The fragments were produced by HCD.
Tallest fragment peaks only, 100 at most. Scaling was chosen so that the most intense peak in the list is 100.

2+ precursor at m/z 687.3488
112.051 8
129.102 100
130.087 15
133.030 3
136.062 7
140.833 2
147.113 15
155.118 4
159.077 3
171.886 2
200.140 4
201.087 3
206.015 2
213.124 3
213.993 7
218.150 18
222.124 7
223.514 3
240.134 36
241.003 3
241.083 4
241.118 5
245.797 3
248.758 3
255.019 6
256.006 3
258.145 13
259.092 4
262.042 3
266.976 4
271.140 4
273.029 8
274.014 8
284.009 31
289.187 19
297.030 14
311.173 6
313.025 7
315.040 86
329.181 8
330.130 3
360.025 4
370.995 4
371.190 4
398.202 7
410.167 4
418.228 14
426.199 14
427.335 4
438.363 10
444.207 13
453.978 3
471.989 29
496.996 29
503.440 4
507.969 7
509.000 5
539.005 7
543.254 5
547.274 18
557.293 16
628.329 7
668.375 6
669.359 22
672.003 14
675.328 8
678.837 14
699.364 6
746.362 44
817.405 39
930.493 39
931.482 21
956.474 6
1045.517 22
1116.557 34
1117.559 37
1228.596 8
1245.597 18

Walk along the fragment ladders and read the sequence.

In neutral form, the 2+ precursor at m/z 687.3488 has a mass of 1372.683 Da.

The y series goes from the C-terminus, and its starting value is water plus a proton (19.018):
y1 147.113: +128.095 = K
y2 218.150: +71.037 = A
y3 289.187: +71.037 = A
y4 418.228: +129.041 = E
y5 547.274: +129.046 = E
y6 675.328: +128.054 = Q
y7 746.362: +71.034 = A
y8 817.405: +71.043 = A
y9 930.493: +113.088 = L/I
y10 1045.517: +115.024 = D
y11 1116.557: +71.040 = A
y12 1245.597: +129.040 = E
From the end of the y ladder to the whole peptide (MH+): 128.09 = K

b-ion ladder, read starting at the N-terminus, from a single proton (1.007):
b2 258.145: +257.138 = a gap that fits E + K, or R + T (order open)
b3 329.181: +71.036 = A
b4 444.207: +115.026 = D
b5 557.293: +113.086 = L/I
b6 628.329: +71.036 = A
b7 699.364: +71.035 = A
b9 956.474: +257.110 = a gap that fits A + W, or E + Q (order open)

The matched peptide is KEADLAAQEEAAK, calculated mass 1372.683 Da. The masses do not tell L from I, so that choice is not read from the ladders.

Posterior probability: 99%
Annotated peaks: y1-H2O 129.102, y1-NH3 130.087, y1 147.113, y2-H2O 200.140, int(EA) 201.087, y2 218.150, b2-H2O 240.134, int(EE-H2O) 241.083, b2-NH3 241.118, b2 258.145, int(EE) 259.092, int(AAQ) 271.140, y3 289.187, b3-H2O 311.173, b3 329.181, int(EEA) 330.130, int(ADLA) 371.190, y4 418.228, b4-H2O 426.199, b4 444.207, b10^2+ 543.254, y5 547.274, b5 557.293, b6 628.329, y6 675.328, p-NH3^2+ 678.837, b7 699.364, y7 746.362, y8 817.405, y9 930.493, b9 956.474, y10 1045.517, y11 1116.557, y11 isotope 1117.559, y12 1245.597